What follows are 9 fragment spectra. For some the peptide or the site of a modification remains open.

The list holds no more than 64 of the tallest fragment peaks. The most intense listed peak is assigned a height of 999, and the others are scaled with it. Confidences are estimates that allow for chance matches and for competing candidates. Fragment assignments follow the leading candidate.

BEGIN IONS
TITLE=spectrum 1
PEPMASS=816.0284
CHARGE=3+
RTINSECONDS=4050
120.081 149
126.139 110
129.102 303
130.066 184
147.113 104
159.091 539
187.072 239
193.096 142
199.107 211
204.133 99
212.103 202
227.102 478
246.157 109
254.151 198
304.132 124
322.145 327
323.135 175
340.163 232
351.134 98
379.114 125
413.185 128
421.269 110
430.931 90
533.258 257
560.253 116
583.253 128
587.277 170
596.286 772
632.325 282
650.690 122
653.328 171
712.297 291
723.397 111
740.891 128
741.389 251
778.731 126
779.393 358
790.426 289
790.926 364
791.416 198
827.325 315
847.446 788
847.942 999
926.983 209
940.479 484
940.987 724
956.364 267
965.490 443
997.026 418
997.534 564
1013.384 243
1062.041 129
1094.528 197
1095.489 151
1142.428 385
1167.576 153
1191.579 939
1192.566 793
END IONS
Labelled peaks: imm. F 120.081 | y1-H2O 129.102 | y2-NH3(2+) 130.066 | y1 147.113 | imm. W 159.091 | a1 193.096 | b2-H2O 304.132 | b2 322.145 | PEW internal 413.185 | y4 533.258 | PEWF internal 560.253 | b4 583.253 | y9-H2O(2+) 587.277 | y9(2+) 596.286 | y5 632.325 | b5 712.297 | y6 779.393 | b6 827.325 | b7 956.364 | y7 965.490 | b8 1013.384 | y8 1094.528 | b9 1142.428 | y9 1191.579
Peptide call: (cam)-YTFNEDEGELPEWFVQEEK
Certainty: likely, 70%

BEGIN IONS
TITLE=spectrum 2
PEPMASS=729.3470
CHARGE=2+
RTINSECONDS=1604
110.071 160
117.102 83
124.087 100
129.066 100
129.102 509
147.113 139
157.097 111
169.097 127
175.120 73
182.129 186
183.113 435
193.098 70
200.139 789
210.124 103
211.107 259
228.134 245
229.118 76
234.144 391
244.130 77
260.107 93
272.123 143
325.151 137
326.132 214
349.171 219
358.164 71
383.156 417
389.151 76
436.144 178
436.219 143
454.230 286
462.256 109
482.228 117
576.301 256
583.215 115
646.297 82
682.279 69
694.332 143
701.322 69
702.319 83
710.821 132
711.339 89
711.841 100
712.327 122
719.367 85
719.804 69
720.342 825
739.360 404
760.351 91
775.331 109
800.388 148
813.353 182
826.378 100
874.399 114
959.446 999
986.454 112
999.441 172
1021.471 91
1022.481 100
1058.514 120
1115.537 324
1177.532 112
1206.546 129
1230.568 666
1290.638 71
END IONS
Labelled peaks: nothing assigned
Peptide call: no peptide assigned

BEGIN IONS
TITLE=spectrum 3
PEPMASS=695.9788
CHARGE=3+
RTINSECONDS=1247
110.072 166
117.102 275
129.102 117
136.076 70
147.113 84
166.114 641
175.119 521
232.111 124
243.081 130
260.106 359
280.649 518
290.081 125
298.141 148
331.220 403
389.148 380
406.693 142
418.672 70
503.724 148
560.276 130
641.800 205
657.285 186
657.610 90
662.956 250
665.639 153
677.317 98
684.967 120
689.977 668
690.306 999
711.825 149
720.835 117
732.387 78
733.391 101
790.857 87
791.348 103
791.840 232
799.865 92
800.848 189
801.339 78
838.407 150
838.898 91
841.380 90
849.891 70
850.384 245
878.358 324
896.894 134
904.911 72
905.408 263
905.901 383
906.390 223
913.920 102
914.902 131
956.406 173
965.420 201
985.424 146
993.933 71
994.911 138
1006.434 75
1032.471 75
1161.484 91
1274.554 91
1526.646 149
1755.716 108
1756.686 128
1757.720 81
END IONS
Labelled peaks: imm. H 110.072 | imm. Y 136.076 | y2(2+) 166.114 | y1 175.119 | a2 232.111 | b2 260.106 | y4(2+) 280.649 | y2 331.220 | y6(2+) 406.693 | y16(3+) 662.956 | prec-H2O(3+) 689.977 | prec-NH3(3+) 690.306 | y14(2+) 838.407 | b15(2+) 878.358 | y15-H2O(2+) 904.911 | y15-NH3(2+) 905.408 | y15(2+) 913.920 | b16(2+) 956.406 | y16-NH3(2+) 985.424 | y16(2+) 993.933 | b10 1161.484 | b11 1274.554 | b13 1526.646 | b15 1755.716
Peptide call: VC(cam)EVC(cam)SAYLGLHDNDRR with a sodium ion in place of a proton (+21.982 Da); the site is not settled
Certainty: probable, 90%

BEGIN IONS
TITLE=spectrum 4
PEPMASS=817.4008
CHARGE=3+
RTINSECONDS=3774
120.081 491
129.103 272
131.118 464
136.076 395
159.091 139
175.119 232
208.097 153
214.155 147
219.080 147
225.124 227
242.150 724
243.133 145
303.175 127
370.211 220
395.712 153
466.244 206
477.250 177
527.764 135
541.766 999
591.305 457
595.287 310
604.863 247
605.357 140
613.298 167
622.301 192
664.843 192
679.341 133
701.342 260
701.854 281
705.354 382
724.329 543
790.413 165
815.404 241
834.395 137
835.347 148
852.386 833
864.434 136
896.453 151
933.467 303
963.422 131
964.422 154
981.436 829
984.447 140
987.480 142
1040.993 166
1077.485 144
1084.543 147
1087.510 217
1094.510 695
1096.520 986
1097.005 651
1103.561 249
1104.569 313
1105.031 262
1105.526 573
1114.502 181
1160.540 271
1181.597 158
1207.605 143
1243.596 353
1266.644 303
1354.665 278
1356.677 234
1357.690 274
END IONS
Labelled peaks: imm. F 120.081 | imm. Y 136.076 | y1 175.119 | a2 214.155 | b2-NH3 225.124 | b2 242.150 | LE internal 243.133 | y2 303.175 | b3 370.211 | y3 466.244 | y4 595.287 | b10-H2O(2+) 613.298 | b10(2+) 622.301 | y5 724.329 | y6-NH3 835.347 | y6 852.386 | b7 864.434 | y7-H2O 963.422 | y7-H2O+i 964.422 | y7 981.436 | y15(2+) 984.447 | y16(2+) 1040.993 | y8-NH3 1077.485 | y8 1094.510 | b9 1096.520 | y17(2+) 1105.031 | y17(2+)+i 1105.526 | y18-NH3(2+) 1160.540 | y9 1207.605 | b10 1243.596 | y10 1354.665 | b11 1356.677 | b11+i 1357.690
Peptide call: LQQLFN(-nh3)HTMFILEQEEYQR
Certainty: likely, 70%

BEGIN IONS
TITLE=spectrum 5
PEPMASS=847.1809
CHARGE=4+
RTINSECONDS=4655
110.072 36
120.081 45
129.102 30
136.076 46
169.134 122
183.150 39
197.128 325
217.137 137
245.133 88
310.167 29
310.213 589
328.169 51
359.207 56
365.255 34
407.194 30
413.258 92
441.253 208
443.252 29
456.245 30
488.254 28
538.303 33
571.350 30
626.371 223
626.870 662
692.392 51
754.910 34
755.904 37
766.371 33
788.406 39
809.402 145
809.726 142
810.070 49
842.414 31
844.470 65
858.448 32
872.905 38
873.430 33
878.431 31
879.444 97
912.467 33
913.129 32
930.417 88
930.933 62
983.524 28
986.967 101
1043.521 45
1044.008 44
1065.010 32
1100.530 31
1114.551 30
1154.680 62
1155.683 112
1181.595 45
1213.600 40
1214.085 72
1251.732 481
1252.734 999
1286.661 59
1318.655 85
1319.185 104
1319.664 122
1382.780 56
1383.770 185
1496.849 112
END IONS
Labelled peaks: nothing assigned
Peptide call: unknown

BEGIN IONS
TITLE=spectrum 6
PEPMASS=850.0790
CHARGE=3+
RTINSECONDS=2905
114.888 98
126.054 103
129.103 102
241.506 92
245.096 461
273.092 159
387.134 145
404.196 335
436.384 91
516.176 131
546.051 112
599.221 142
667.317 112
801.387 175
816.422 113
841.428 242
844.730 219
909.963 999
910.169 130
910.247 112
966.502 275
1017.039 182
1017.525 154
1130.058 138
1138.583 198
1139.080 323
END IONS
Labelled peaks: y1-H2O 129.103 | a2 245.096 | b2 273.092 | b3 387.134 | y3 404.196 | b4 516.176 | b5-H2O 599.221 | y7 816.422 | y16(2+) 909.963 | y17(2+) 966.502 | y18(2+) 1017.039 | y20-NH3(2+) 1130.058 | y20(2+) 1138.583 | y20(2+)+i 1139.080
Peptide call: (+26)-DMNETLPGERPDTIHLEGLPC(cam)K
Certainty: possible, 40%

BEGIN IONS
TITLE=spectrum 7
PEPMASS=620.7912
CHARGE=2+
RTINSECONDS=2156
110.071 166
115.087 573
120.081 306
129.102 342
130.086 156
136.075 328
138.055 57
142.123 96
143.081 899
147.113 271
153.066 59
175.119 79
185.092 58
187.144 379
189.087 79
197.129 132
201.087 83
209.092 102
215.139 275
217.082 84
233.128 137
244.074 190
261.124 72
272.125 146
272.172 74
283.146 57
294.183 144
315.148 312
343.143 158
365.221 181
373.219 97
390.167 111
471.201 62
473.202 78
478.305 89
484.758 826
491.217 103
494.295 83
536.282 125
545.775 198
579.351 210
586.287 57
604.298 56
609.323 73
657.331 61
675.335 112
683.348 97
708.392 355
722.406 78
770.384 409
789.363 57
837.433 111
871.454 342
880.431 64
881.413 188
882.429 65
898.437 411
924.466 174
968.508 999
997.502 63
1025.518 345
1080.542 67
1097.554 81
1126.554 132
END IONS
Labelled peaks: imm. F 120.081 | imm. Y 136.075 | y1 175.119 | b2 244.074 | y2 272.172 | a3 315.148 | b3 343.143 | y3 373.219 | b4 471.201 | y4 536.282 | y5 683.348 | y6 770.384 | y7-H2O 880.431 | y7-NH3 881.413 | y7 898.437 | y8 997.502
Peptide call: (+26)-C(cam)GVQSFYTPR
Certainty: possible, 55%

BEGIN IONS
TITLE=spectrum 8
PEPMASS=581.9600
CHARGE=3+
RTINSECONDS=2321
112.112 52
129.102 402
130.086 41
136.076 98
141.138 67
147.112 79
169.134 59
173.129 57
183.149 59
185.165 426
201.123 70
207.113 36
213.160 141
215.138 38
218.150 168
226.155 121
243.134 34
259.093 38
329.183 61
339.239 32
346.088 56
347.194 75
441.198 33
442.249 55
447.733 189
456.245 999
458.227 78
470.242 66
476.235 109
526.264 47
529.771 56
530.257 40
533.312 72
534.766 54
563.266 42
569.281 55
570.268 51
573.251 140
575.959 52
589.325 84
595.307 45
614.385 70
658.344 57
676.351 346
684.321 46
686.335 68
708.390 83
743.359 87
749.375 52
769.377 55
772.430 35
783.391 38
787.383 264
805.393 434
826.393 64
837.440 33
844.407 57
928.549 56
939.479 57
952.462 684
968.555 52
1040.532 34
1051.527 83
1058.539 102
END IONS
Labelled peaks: y1-H2O 129.102 | y1-NH3 130.086 | y1 147.112 | y2-NH3 201.123 | y2 218.150 | y3-H2O 329.183 | DDD internal 346.088 | y3 347.194 | b4-NH3 441.198 | b4 458.227 | b9(2+) 470.242 | y4 476.235 | y10(2+) 529.771 | b10(2+) 534.766 | b5 573.251 | prec-H2O(3+) 575.959 | y6-H2O 658.344 | y6 676.351 | b6 686.335 | b7 743.359 | y7-H2O 787.383 | y7 805.393 | b8 826.393 | b9 939.479 | y10-H2O 1040.532 | y10 1058.539
Peptide call: KVDDDLGT(-h2o)IESLEEAK
Certainty: possible, 60%
Alternatives: KVDDDLGTIE(-h2o)SLEEAK (unlikely, 10%)

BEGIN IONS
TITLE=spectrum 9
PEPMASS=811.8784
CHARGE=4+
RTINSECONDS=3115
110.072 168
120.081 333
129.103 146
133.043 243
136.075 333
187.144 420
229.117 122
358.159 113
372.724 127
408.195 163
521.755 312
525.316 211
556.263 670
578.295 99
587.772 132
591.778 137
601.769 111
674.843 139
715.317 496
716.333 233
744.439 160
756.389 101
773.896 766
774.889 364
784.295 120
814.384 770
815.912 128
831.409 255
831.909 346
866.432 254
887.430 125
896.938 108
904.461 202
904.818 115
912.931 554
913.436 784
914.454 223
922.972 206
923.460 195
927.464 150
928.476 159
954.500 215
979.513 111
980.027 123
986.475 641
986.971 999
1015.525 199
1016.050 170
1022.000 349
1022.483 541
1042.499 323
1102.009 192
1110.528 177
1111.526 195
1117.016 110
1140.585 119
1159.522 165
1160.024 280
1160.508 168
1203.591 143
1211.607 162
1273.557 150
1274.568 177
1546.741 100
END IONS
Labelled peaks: imm. H 110.072 | imm. F 120.081 | y1-H2O 129.103 | imm. C(cam) 133.043 | imm. Y 136.075 | LD internal 229.117 | b6(2+) 358.159 | b9(2+) 521.755 | y4 525.316 | b10(2+) 601.769 | y12(2+) 674.843 | b6 715.317 | y14(2+) 773.896 | b7 814.384 | y15(2+) 831.409 | y15(2+)+i 831.909 | y16(2+) 912.931 | y16(2+)+i 913.436 | b8 927.464 | y9 954.500 | y17(2+) 986.475 | y17(2+)+i 986.971 | y18(2+) 1022.000 | b9 1042.499 | y19(2+) 1102.009 | y10 1140.585 | y20(2+) 1159.522 | y20(2+)+i 1160.024 | y11 1211.607 | b11 1273.557 | b11+i 1274.568
Peptide call: YQH(cam)TGAVLDC(cam)AFYDPTHAWSGGLDHQLK
Certainty: possible, 60%

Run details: Organism of origin: Homo sapiens. Recorded for this sample: material: cell lysate affinity pull-down. Digestion protease: trypsin. Which instrument and fragmentation? Q Exactive Plus and HCD.